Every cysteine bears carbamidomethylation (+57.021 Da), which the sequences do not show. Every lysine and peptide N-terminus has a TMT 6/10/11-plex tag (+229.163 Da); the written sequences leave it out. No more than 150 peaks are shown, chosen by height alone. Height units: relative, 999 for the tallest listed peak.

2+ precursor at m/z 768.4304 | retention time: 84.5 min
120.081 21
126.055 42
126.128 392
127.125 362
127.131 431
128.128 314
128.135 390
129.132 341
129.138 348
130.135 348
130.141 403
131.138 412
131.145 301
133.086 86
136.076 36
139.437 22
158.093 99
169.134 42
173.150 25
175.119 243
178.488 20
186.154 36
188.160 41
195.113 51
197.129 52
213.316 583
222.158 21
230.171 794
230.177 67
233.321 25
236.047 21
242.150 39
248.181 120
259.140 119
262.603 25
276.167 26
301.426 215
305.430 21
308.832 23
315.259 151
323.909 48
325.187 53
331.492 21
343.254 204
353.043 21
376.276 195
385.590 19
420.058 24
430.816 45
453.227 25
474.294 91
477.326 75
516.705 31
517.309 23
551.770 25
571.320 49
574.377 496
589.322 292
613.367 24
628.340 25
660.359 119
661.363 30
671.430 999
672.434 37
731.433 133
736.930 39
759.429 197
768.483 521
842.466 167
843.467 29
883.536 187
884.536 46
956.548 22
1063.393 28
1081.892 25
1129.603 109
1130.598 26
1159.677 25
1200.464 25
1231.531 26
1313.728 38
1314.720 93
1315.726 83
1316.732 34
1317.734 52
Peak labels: 175.119 is y1, 276.167 is y2, 517.309 is y4, 343.254 is b1, 474.294 is b2, 589.322 is b3, 660.359 is b4, 759.429 is b5, 158.093 is y1-NH3, 259.140 is y2-NH3, 613.367 is y5-NH3, 883.536 is y8-CH4SO, 842.466 is b6-CH4SO, 1129.603 is b8-H2O, 315.259 is a1, 731.433 is a5, 230.171 is intact tag, 126.128 is reporter ion, 127.125 is reporter ion, 127.131 is reporter ion, 128.128 is reporter ion, 128.135 is reporter ion, 129.132 is reporter ion, 129.138 is reporter ion, 130.135 is reporter ion, 130.141 is reporter ion, 131.138 is reporter ion, 131.145 is reporter ion, 661.363 is b4 M+1, 843.467 is b6-CH4SO M+1, 884.536 is y8-CH4SO M+1, 1130.598 is b8-H2O M+1
Peptide matches:
1. LMDAVM[Oxidation]LQLTR 0.99
PTMs: oxidation on M6; Calculated mass: 1534.8414 Da; Precursor mass error: +3.1 ppm; Intensity explained: 60%; Cleavages seen: 8 of 10; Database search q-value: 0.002; Protein match: Protein rogdi homolog (Rogdi, Q3TDK6); Species: Mus musculus; Observed mass: 1534.846 Da

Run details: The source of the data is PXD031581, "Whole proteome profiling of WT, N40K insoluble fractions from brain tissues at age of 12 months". The sample comes from Mus musculus. Proteolysis: trypsin. Instrument: Q Exactive HF, HCD.